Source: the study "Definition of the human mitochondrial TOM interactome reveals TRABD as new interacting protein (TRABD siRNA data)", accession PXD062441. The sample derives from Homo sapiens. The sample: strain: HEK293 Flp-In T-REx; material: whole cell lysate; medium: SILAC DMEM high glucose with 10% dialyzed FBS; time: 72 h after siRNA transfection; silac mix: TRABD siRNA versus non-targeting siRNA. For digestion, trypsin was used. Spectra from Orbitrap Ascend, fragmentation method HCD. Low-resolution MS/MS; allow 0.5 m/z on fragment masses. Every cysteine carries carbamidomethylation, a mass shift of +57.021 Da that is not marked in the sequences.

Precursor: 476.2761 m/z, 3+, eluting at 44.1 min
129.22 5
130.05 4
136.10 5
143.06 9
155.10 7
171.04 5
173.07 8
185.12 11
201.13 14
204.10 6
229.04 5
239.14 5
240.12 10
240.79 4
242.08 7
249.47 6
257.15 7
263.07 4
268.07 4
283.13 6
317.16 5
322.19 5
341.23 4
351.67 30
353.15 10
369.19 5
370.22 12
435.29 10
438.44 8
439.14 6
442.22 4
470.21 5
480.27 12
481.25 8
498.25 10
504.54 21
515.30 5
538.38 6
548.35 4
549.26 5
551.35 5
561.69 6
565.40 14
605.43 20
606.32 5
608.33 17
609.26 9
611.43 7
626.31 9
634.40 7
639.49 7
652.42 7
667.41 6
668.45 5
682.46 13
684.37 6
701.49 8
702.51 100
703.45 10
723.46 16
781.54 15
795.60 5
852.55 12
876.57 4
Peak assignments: 185.12 [y(1) +R[+10.0083]]; 322.19 [y(2) +H]; 435.29 [y(3) +L]; 548.35 [y(4) +L]; 605.43 [y(5) +G]; 702.51 [y(6) +P]; 351.67 [y(6)^2]; 257.15 [b(2) +QQ]; 370.22 [b(3) +L]; 498.25 [b(4) +Q]; 626.31 [b(5) +Q]; 239.14 [b(2)-18]; 240.12 [b(2)-17]; 353.15 [b(3)-17]; 480.27 [b(4)-18]; 608.33 [b(5)-18]; 606.32 [y(5) 13C]; 703.45 [y(6) 13C]
Suggested sequence: QQLQQVPGLLHR[+10.0083], probability 99%
Molecular formula: C56[13C]6H105N17[15N]4O17
Calculated mass: 1425.8080 Da
Precursor mass error: -1.1 ppm
Stretches of unproven order: none